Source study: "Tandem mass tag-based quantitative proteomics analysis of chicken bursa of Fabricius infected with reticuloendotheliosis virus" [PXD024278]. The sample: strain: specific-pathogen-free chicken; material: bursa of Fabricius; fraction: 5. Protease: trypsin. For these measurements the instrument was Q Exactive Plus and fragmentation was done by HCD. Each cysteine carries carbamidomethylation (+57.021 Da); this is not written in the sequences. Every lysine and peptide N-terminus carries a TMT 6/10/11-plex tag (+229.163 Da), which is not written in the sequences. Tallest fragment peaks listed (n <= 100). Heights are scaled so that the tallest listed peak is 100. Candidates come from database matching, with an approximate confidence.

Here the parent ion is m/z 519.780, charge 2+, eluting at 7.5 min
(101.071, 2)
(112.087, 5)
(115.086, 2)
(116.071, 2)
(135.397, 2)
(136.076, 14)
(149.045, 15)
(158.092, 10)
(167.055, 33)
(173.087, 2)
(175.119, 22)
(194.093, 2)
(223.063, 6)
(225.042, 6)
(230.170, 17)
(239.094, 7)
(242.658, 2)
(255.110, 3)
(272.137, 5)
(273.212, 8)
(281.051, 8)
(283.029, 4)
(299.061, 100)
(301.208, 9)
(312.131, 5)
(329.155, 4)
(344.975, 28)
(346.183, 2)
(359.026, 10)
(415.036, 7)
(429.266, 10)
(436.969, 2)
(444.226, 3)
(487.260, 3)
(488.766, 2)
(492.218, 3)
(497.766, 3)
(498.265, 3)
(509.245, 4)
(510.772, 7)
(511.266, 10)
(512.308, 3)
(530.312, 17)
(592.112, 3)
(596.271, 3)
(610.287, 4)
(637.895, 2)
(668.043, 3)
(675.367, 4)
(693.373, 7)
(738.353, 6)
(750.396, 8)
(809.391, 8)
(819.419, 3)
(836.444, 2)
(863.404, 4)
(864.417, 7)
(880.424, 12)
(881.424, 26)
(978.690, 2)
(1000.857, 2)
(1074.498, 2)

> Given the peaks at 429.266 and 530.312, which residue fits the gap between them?
The peaks are 101.046 apart, matching threonine (T) with residue mass 101.048.

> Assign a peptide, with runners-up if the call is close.
AQTYGNR (prob. 99%)

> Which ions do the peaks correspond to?
175.119 [y(1)], 346.183 [y(3)], 509.245 [y(4)], 610.287 [y(5)], 738.353 [y(6)], 301.208 [b(1)], 429.266 [b(2)], 530.312 [b(3)], 693.373 [b(4)], 750.396 [b(5)], 158.092 [y(1)-NH3], 272.137 [y(2)-NH3], 329.155 [y(3)-NH3], 492.218 [y(4)-NH3], 512.308 [b(3)-H2O], 675.367 [b(4)-H2O], 273.212 [a(1)], 510.772 [precursor-H2O²⁺], 511.266 [precursor-NH3²⁺], 101.071 [immonium Q], 112.087 [immonium R-NH3], 136.076 [immonium Y], 230.170 [whole tag]